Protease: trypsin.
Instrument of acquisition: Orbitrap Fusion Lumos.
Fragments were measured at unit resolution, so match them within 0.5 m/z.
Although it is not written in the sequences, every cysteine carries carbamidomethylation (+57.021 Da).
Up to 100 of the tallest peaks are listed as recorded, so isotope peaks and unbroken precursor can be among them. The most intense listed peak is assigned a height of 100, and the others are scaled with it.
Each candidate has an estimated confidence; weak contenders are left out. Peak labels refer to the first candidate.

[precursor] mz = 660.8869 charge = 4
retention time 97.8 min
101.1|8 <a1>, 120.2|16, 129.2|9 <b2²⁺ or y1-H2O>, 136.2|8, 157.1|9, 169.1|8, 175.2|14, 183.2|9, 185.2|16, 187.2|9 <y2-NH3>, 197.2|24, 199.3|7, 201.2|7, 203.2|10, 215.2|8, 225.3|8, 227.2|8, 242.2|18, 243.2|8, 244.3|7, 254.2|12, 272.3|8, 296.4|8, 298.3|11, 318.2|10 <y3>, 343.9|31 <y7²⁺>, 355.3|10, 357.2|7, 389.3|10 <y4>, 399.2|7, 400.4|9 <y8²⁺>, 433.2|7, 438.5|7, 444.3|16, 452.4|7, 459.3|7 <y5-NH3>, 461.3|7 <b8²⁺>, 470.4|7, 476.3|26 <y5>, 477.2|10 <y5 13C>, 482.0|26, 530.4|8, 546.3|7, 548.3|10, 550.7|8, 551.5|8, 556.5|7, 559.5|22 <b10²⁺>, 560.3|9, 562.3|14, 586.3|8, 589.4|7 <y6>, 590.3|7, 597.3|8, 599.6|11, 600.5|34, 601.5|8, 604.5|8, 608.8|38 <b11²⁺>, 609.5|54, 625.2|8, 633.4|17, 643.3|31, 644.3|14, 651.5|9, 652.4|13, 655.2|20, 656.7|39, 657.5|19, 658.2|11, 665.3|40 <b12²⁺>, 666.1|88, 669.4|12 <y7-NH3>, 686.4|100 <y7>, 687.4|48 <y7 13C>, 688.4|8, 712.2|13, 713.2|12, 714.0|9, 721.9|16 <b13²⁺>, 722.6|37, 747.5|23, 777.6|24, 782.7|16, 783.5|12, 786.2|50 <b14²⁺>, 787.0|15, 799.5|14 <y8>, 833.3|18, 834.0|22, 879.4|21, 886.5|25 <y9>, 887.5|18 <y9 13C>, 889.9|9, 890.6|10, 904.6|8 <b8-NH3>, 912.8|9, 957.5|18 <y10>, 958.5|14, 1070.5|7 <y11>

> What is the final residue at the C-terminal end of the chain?
K, that is, lysine.

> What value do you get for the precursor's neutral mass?
Result 2639.518 Da; calc: (m/z − 1.00728) × 4.

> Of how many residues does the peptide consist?
It contains 25 residues.

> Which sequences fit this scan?
QKLPAHM(+15.99)VPVVLLQLASLPLSANGK
How sure: very high
Next best: nothing close

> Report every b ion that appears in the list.
b8, b10, b11, b12, b13 and b14.

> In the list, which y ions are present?
y3, y4, y5, y6, y7, y8, y9, y10 and y11.

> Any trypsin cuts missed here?
Missed after K2; count 1.